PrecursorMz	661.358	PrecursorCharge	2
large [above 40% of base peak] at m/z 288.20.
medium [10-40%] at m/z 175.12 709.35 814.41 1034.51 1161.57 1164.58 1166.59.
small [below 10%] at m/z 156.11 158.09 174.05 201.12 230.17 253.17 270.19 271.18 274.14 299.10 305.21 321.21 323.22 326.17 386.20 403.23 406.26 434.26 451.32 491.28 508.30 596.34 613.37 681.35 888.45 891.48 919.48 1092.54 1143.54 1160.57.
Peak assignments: y1 +R 175.12 | y2 +I 288.20 | y3 +D 403.23 | y5 +PL 613.37 | y7 +GW(+31.99) 888.45 | b1 +(+304.21)-E 434.26 | b2 +G 491.28 | b3 +W(+31.99) 709.35 | b5 +PL 919.48 | b6 +D 1034.51 | y1-NH3 158.09 | y2-H2O 270.19 | y2-NH3 271.18 | y3-NH3 386.20 | y5-NH3 596.34 | y6-NH3 814.41 | a1 406.26 | a3 681.35 | a5 891.48 | PLD internal 326.17 | cleaved tag 305.21
Peptide: (+304.21)-EGW(+31.99)PLDIR
Est. probability: 90%
Mods: a TMTpro tag on the N-terminus and dioxidation on W3 | Molecular formula: C53[13C]7H93N13[15N]2O18 | Monoisotopic mass: 1320.6999 Da | Share of listed intensity explained: 73% | Protein match: Aconitate hydratase, mitochondrial (Aco2, Q99KI0) | Species: Mus musculus

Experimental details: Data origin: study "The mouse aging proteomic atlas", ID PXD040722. The sample was taken from Mus musculus. Conditions of this sample: strain: C57BL/6J; genotype: wild type; mixed in run: ages 6, 15, 24 and 30 months. The proteins had been digested by trypsin. Acquisition was done on Orbitrap Fusion Lumos.